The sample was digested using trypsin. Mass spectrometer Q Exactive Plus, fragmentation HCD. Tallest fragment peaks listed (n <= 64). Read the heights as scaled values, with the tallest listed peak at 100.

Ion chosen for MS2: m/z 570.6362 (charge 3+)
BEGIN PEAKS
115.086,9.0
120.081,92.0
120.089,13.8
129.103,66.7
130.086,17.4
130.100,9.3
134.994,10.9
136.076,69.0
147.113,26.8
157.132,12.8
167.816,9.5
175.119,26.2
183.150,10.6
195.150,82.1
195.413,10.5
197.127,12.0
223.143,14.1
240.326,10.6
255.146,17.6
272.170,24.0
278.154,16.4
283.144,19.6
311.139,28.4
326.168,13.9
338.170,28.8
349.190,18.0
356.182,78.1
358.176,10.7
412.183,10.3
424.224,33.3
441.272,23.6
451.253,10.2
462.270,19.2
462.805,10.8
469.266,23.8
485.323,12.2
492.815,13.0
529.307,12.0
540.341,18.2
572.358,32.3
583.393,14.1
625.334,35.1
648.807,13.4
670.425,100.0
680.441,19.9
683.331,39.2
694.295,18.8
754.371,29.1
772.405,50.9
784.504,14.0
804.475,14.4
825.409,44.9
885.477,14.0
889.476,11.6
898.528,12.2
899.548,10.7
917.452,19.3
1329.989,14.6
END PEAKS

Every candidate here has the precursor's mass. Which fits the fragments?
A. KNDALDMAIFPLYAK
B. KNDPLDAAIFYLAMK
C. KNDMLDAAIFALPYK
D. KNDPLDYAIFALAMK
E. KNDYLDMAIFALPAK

KNDPLDAAIFYLAMK, listed as B. b and y ions that find a matching peak: 2 for A, 11 for B, 2 for C, 7 for D and 2 for E.

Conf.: 99%
Explained peaks: imm F 120.081; y1-H2O 129.103; y1-NH3 130.086; imm Y 136.076; y1 147.113; y2 278.154; internal DPL 326.168; y3 349.190; b3 358.176; internal IFY 424.224; y4 462.270; y5 625.334; b6 683.331; b7 754.371; y6 772.405; b8 825.409; y7 885.477